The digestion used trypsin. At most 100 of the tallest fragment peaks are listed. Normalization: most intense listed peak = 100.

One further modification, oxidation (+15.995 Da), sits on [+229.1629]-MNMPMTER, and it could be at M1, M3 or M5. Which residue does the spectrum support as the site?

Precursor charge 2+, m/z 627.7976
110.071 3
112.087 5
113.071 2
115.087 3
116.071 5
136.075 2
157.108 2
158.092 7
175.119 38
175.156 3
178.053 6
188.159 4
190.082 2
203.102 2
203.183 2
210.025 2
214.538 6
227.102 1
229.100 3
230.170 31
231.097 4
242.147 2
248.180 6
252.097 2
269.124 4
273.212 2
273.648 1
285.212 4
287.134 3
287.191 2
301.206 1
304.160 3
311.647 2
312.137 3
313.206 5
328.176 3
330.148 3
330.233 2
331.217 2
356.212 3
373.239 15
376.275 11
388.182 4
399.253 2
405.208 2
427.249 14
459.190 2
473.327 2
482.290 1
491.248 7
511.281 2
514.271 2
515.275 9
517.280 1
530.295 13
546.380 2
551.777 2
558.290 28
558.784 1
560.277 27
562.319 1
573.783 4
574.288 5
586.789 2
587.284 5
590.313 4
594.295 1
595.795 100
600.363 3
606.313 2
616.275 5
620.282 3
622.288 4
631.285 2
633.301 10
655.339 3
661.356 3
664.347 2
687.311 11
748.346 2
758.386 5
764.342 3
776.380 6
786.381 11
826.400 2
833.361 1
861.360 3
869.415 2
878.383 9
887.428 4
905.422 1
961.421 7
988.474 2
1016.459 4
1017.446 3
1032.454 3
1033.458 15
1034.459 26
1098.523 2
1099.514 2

Position of the modification: M1. Written out: [+229.1629]-M[+15.9949]NMPMTER. M1, not M3, is consistent with b2 at 491.248, y6 at 764.342 and y7 at 878.383. The observation of b2 at 491.248, y5 at 633.301 and y7 at 878.383 is consistent with M1 and inconsistent with M5.

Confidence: near certain
Interpreted peaks: {"175.119": "y1", "304.160": "y2", "405.208": "y3", "633.301": "y5", "764.342": "y6", "878.383": "y7", "491.248": "b2", "622.288": "b3", "157.108": "y1-H2O", "158.092": "y1-NH3", "287.134": "y2-NH3", "388.182": "y3-NH3", "616.275": "y5-NH3", "861.360": "y7-NH3", "427.249": "b2-CH4SO", "558.290": "b3-CH4SO", "655.339": "b4-CH4SO", "786.381": "b5-CH4SO", "833.361": "b5-NH3", "887.428": "b6-CH4SO", "594.295": "a3", "595.795": "precursor-CH4SO^2", "112.087": "imm(R-NH3)", "230.170": "whole tag"}